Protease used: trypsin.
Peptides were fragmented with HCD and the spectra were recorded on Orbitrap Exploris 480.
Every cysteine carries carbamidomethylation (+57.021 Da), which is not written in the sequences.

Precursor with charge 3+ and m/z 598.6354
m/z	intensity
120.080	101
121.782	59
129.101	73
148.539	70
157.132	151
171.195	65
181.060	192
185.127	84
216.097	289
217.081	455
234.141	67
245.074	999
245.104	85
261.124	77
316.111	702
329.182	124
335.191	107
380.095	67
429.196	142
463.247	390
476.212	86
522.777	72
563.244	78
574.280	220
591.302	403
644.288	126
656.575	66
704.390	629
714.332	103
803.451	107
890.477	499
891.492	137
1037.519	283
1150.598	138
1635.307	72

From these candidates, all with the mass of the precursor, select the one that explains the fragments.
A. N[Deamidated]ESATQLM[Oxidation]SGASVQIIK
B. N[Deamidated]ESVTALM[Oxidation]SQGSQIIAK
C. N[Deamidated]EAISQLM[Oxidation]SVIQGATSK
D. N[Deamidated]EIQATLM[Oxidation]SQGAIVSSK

Answer: C
Compare the matched b and y ions: 1 for A, 1 for B, 13 for C and 2 for D.

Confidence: 0.95
Assignments:
y1-H2O: 129.101
internal AI-CO: 157.132
internal AI: 185.127
internal SQ: 216.097
a2: 217.081
y2: 234.141
b2: 245.074
internal LM[Oxidation]: 261.124
b3: 316.111
y3: 335.191
b4: 429.196
y5: 463.247
internal SQLM[Oxidation]: 476.212
y6-NH3: 574.280
y6: 591.302
b6: 644.288
y7: 704.390
y8: 803.451
y9: 890.477
y10: 1037.519
y11: 1150.598